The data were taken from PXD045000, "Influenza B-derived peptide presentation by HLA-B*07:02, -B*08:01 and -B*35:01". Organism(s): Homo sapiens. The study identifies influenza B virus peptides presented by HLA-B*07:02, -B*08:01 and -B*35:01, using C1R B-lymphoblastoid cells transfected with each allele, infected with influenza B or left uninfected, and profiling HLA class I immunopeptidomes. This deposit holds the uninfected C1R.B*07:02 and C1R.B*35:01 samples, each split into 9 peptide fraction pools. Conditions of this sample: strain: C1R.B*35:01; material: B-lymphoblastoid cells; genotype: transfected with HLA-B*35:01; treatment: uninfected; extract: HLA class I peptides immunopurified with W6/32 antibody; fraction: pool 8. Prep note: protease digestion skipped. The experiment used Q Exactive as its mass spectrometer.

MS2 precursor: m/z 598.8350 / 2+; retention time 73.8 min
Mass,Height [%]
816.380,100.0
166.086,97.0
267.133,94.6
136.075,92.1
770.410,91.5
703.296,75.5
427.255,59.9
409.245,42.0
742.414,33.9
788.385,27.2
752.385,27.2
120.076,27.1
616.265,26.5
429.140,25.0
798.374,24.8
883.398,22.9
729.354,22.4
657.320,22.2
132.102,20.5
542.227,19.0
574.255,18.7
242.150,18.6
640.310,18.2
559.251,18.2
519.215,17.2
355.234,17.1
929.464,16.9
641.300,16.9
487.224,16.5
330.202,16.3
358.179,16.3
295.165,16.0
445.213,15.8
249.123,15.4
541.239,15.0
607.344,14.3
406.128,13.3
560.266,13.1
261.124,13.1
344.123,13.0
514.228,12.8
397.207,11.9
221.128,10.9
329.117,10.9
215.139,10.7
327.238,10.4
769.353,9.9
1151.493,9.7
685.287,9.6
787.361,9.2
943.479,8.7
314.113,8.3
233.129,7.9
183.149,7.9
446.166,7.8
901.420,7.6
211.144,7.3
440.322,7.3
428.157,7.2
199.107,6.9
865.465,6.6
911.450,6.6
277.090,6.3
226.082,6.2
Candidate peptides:
#1 YPLPEGLPPTL	99%
Calculated monoisotopic mass: 1195.6489 Da
Precursor error: +5.5 ppm
Backbone bonds with an ion: 5 of 10
Organism: Homo sapiens
Precursor neutral mass: 1195.655 Da
Residues whose order the peaks leave open: Y1-P2, L3-G6, P9-T10
Interpreted peaks: y1 at 132.102; y3 at 330.202; y4 at 427.255; b2 at 261.124; b6 at 657.320; b7 at 770.410; y2-H2O at 215.139; y4-H2O at 409.245; a2 at 233.129; a7 at 742.414; int(LPEG) at 397.207; int(PLPEGL) at 607.344; immonium Y at 136.075
Probably mixed in: SPIM(ox)EELITF/2 at m/z 598.30, with y1 at 166.086; y2 at 267.133; b4 at 445.213; b5 at 574.255; b6 at 703.296; b7 at 816.380; b8 at 929.464